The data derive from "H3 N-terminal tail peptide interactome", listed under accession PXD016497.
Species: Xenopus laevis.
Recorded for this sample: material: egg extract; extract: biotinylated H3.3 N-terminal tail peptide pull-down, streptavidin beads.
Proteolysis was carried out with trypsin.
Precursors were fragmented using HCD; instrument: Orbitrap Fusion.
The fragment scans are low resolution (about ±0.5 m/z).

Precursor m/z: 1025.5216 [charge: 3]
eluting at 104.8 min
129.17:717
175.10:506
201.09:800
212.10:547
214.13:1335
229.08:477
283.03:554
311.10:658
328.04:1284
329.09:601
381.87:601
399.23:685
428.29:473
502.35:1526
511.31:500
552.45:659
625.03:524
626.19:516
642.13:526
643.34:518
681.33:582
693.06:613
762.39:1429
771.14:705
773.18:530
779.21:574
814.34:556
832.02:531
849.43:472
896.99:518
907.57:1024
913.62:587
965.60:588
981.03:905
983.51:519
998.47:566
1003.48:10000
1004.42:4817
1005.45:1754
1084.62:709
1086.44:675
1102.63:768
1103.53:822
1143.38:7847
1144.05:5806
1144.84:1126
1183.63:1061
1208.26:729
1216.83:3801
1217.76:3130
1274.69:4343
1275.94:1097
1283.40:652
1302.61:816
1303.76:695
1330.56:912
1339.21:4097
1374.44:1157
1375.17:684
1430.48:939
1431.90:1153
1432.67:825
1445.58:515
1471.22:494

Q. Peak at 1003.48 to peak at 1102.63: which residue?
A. Spacing 99.15 -> valine (V), residue mass 99.07.

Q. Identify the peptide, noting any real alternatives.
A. VNNAEDFPNLFRQVQAEVPGSPIFVMR, 99%

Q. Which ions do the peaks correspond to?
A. 1003.48 (y(9)) | 1143.38 (y(20)^2) | 1004.42 (y(9)+i) | 1216.83 (y(21)^2) | 502.35 (y(9)^2) | 762.39 (y(6)) | 214.13 (b(2)) | 328.04 (b(3)) | 1374.44 (y(24)^2) | 907.57 (y(16)^2) | 981.03 (y(17)^2) | 1302.61 (y(12)) | 1102.63 (y(10)) | 1084.62 (y(10)-H2O) | 1303.76 (y(12)+i) | 399.23 (b(4)) | 1086.44 (a(10)) | 311.10 (b(3)-NH3) | 381.87 (y(6)^2) | 175.10 (y(1)) | 849.43 (y(7))

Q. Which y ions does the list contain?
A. y1, y6, y7, y9, y10, y12, y16, y17, y20, y21 and y24.